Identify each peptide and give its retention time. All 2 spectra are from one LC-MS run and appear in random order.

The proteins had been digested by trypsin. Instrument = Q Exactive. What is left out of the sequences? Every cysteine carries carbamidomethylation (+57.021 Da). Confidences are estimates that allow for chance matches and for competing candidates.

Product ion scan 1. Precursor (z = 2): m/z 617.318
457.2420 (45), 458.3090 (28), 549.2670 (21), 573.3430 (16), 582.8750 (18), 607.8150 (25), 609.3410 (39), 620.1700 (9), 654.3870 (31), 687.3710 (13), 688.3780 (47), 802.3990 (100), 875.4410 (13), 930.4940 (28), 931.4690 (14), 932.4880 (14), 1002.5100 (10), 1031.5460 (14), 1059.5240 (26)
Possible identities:
* AMTKDNN(+0.98)LLGR, 0.85
* AMTKDN(+0.98)NLLGR, 0.10
The peaks do not settle the modification site.
What each peak is, taking the likeliest candidate: 802.3990 (y7), 457.2420 (y8-NH3^2), 458.3090 (y4), 930.4940 (y8), 1059.5240 (b10), 573.3430 (y5), 1031.5460 (y9), 687.3710 (y6), 1002.5100 (b9)
Eluted at 17.6 min

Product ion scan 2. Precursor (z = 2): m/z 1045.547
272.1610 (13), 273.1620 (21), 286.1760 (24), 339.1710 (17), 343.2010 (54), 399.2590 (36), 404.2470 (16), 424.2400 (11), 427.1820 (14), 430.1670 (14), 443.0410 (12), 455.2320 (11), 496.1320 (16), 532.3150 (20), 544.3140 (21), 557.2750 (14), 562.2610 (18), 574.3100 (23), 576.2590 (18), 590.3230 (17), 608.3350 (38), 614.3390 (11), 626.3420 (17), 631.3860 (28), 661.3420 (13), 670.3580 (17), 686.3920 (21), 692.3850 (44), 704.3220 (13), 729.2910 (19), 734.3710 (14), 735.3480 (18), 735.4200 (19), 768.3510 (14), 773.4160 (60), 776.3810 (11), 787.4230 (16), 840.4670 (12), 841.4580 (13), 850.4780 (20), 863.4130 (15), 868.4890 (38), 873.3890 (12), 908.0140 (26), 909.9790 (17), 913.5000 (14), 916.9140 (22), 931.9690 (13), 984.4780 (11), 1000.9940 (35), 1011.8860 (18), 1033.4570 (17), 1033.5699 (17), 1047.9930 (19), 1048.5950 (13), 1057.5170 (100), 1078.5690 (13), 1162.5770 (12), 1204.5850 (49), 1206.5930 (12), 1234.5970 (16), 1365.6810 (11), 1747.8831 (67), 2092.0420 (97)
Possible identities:
* TVAAPSVFIFPPSDEQLKSG, 0.99
What each peak is: 1057.5170 (y10), 1747.8831 (y16), 773.4160 (b8), 343.2010 (b4), 1204.5850 (y11), 868.4890 (b9-H2O), 608.3350 (b7-H2O), 544.3140 (PSVFI internal), 532.3150 (y5), 626.3420 (b7), 909.9790 (y17^2), 1033.5699 (b10), 404.2470 (y4), 863.4130 (y8), 272.1610 (b3), 661.3420 (y6), 776.3810 (y7)
Eluted at 68.7 min